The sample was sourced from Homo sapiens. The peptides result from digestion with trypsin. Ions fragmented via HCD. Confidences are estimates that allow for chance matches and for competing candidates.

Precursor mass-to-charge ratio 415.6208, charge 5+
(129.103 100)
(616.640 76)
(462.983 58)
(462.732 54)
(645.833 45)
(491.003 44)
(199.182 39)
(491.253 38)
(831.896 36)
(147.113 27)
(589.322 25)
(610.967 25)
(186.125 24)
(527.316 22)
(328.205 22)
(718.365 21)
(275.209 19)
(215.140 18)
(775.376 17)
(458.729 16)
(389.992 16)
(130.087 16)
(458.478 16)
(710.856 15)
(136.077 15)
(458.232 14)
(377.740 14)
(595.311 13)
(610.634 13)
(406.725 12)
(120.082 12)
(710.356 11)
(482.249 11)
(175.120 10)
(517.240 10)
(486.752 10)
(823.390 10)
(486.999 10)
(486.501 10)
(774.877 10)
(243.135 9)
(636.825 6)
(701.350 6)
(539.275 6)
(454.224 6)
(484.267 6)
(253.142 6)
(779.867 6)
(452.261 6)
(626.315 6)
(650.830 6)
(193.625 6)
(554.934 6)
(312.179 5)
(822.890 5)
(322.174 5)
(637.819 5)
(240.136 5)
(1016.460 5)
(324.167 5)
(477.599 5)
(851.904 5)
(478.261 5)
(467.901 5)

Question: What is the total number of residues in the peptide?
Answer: Peptide length = 17 residues.

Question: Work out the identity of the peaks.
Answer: 147.113: y(1) +K, 275.209: y(2) +K, 595.311: y(9) 2+, 645.833: y(10) 2+ +T, 710.356: y(11) 2+ +E, 774.877: y(12) 2+ +E, 831.896: y(13) 2+ +N, 554.934: y(13) 3+, 616.640: y(15) 3+ +GK, 129.103: y(1)-H2O, 130.087: y(1)-NH3, 193.625: y(3)-H2O 2+, 636.825: y(10)-H2O 2+, 701.350: y(11)-H2O 2+, 822.890: y(13)-H2O 2+, 823.390: y(13)-NH3 2+, 199.182: a(2), 710.856: y(11) 2+ isotope, 775.376: y(12) 2+ isotope

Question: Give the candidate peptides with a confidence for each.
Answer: ILGKNEETLREEEEEKK
Confidence: 99%

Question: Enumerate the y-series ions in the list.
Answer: y1, y2, y9, y10, y11, y12, y13 and y15.